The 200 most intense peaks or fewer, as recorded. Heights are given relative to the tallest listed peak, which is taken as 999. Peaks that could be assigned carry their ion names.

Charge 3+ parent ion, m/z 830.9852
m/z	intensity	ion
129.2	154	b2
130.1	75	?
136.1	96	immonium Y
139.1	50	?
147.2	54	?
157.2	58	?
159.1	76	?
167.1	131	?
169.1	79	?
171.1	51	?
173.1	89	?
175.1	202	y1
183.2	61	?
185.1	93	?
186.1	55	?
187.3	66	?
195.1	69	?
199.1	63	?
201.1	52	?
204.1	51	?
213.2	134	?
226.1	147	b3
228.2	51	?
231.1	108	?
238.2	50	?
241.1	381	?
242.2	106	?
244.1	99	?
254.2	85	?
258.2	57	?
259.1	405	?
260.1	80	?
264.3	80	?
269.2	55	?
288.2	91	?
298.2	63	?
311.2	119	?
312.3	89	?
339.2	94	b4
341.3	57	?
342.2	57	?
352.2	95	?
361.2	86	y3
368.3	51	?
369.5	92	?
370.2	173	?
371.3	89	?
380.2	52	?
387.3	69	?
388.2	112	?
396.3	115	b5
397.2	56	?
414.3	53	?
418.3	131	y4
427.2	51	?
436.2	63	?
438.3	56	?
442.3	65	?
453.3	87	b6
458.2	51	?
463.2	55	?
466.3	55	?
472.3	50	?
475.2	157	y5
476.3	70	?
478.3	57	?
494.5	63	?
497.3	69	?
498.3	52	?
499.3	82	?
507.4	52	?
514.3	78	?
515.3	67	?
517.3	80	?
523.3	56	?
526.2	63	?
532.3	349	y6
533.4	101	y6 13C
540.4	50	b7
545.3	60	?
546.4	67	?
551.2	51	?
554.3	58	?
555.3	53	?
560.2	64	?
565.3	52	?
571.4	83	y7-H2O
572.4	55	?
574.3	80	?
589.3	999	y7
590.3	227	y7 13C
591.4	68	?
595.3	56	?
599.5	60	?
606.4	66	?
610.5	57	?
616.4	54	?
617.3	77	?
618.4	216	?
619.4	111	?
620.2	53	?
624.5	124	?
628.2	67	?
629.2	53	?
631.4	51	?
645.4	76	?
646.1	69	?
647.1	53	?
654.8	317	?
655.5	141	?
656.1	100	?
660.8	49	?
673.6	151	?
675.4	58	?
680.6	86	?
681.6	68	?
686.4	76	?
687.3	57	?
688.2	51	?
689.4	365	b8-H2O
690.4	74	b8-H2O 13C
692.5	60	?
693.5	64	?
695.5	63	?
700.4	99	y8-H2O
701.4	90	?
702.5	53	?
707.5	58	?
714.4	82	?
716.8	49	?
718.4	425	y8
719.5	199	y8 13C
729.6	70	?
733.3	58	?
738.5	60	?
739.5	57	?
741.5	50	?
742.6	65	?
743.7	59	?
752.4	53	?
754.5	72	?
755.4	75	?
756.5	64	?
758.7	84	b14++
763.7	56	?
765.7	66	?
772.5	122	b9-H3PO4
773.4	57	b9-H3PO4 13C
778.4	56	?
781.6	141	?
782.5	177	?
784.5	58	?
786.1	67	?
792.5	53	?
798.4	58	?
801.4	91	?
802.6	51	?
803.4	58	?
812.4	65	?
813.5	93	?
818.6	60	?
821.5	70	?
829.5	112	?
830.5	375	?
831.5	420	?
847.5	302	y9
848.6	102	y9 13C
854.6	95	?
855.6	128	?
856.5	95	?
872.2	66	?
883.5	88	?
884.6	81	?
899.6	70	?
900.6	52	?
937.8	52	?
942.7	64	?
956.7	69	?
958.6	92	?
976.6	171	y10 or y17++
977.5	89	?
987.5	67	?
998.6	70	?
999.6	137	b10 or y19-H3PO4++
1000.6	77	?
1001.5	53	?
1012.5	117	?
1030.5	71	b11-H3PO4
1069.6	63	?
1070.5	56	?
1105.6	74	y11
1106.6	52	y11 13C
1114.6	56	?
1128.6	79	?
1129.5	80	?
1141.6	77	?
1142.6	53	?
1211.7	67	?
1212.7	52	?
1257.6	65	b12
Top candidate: AGPLGGSS(+79.97)YEEEEEEEEGGGGGER
Posterior probability: 0.50
Next best: AGPLGGS(+79.97)SYEEEEEEEEGGGGGER (prob. 0.45)
The fragments leave the site open.
Organism: Homo sapiens; Measured neutral mass: 2489.934 Da

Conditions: Taxonomy: Homo sapiens. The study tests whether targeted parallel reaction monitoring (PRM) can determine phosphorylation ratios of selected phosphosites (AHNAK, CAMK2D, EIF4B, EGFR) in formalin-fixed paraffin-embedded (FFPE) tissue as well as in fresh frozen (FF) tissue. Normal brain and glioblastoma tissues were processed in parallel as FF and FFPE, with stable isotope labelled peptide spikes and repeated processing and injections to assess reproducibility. Recorded for this sample: material: fresh frozen brain tissue; clinical group: normal brain. Recorded on Orbitrap Fusion Lumos. Fragment tolerance: 0.5 m/z.